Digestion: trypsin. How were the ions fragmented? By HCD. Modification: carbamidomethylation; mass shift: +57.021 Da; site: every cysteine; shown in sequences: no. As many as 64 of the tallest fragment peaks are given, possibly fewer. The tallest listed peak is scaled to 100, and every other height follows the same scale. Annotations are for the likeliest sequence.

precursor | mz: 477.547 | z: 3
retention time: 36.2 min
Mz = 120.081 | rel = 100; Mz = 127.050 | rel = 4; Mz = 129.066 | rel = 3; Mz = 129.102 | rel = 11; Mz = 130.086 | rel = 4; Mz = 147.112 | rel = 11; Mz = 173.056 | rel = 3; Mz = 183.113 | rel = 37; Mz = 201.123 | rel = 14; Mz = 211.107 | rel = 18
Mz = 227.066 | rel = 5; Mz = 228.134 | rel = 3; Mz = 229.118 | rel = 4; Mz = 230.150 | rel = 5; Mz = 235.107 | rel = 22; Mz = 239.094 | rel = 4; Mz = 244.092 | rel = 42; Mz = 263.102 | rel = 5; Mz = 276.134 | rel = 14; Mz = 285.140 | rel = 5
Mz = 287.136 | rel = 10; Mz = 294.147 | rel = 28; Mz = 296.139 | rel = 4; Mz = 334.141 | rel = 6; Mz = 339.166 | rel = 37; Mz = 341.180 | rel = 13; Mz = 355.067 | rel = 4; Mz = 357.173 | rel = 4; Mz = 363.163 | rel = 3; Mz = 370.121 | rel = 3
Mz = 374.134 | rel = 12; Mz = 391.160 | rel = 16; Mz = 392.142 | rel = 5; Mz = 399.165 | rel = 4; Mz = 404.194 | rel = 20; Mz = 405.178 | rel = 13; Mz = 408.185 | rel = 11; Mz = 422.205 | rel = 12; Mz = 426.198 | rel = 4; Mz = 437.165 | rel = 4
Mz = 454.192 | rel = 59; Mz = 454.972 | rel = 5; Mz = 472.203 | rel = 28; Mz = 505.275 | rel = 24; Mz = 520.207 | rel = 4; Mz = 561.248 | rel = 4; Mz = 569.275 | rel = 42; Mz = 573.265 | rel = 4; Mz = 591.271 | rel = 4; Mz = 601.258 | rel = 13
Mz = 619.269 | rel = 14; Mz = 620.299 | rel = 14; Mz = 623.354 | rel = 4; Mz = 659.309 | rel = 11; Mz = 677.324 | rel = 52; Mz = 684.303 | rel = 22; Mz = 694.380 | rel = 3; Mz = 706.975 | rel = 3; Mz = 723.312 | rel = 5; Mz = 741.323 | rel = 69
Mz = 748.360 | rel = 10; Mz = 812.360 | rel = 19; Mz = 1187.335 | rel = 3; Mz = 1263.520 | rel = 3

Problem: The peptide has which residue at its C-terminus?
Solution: Lysine (K).

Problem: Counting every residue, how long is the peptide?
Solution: 12 residues.

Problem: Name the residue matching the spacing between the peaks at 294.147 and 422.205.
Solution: The peaks are 128.058 apart, matching glutamine (Q) with residue mass 128.059.

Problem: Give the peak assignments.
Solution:
y1	147.112
y2	294.147
y3	422.205
y4	569.275
y4++	285.140
y5	684.303
y6	741.323
y7	812.360
b2	229.118
b3	357.173
b4	472.203
b5	619.269
y1-H2O	129.102
y1-NH3	130.086
y2-CH4SO	230.150
y3-H2O	404.194
y3-NH3	405.178
y4-CH4SO	505.275
y5-CH4SO	620.299
y5-NH3++	334.141
y6-CH4SO	677.324
y6-H2O	723.312
y7-CH4SO	748.360
b2-H2O	211.107
b3-H2O	339.166
b4-H2O	454.192
b5-H2O	601.258
a2	201.123
internal AG	129.066
internal GD	173.056
internal VQ	228.134
internal DF-CO	235.107
internal QD	244.092
internal DF	263.102
internal FQ	276.134
internal QDF	391.160
F immonium	120.081

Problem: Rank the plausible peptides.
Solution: EVQDFAGDFQM[+15.9949]K (high, 99%)

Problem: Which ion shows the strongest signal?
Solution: m/z 120.081 is F immonium: the immonium ion of phenylalanine.

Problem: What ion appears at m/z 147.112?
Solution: For m/z 147.112, the assignment is y1: the last residue (K), charge 1+.

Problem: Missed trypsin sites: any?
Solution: None present.

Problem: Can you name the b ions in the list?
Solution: b2, b3, b4 and b5.